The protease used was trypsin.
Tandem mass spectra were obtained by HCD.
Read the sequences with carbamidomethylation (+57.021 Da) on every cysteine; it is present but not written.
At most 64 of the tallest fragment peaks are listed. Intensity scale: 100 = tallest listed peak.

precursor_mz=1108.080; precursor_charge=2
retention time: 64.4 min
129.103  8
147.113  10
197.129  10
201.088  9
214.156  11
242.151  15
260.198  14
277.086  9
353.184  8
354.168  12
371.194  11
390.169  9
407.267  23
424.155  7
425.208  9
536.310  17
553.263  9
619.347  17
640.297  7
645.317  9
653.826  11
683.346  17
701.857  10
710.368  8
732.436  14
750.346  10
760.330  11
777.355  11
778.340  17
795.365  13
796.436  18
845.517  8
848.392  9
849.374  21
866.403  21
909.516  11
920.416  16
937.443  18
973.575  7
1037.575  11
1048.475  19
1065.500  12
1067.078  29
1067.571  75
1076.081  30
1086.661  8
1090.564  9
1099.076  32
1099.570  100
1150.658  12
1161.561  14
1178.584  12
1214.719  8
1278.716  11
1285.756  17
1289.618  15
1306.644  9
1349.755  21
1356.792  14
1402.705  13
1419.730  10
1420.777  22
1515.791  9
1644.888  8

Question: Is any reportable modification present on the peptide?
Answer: The answer is yes: oxidation on M15.

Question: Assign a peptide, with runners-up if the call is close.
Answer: QLEAESHAAQLQILM(ox)EFLK (99%)

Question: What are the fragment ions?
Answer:
129.103: y1-H2O
147.113: y1
201.088: int EA
214.156: a2
242.151: b2
260.198: y2
277.086: int M(ox)E
353.184: b3-H2O
354.168: b3-NH3
371.194: b3
390.169: int LM(ox)E
407.267: y3
424.155: int M(ox)EF
425.208: b4-NH3
536.310: y4
553.263: b5-H2O
619.347: y5-CH4SO
640.297: b6-H2O
645.317: b12-NH3²⁺
653.826: b12²⁺
683.346: y5
701.857: b13-NH3²⁺
710.368: b13²⁺
732.436: y6-CH4SO
777.355: b7-H2O
778.340: b7-NH3
795.365: b7
796.436: y6
845.517: y7-CH4SO
848.392: b8-H2O
849.374: b8-NH3
866.403: b8
909.516: y7
920.416: b9-NH3
937.443: b9
973.575: y8-CH4SO
1037.575: y8
1048.475: b10-NH3
1065.500: b10
1076.081: p-CH4SO²⁺
1086.661: y9-CH4SO
1099.076: p-H2O²⁺
1099.570: p-NH3²⁺
1150.658: y9
1161.561: b11-NH3
1178.584: b11
1214.719: y10-CH4SO
1278.716: y10
1285.756: y11-CH4SO
1289.618: b12-NH3
1306.644: b12
1349.755: y11
1356.792: y12-CH4SO
1402.705: b13-NH3
1419.730: b13
1515.791: b14-NH3
1644.888: y14

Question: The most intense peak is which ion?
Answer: The signal at m/z 1099.570 is annotated p-NH3²⁺: the whole peptide after loss of ammonia.

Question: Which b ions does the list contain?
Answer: b2, b3, b7, b8, b9, b10, b11, b12 and b13.

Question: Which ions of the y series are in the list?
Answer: y1, y2, y3, y4, y5, y6, y7, y8, y9, y10, y11 and y14.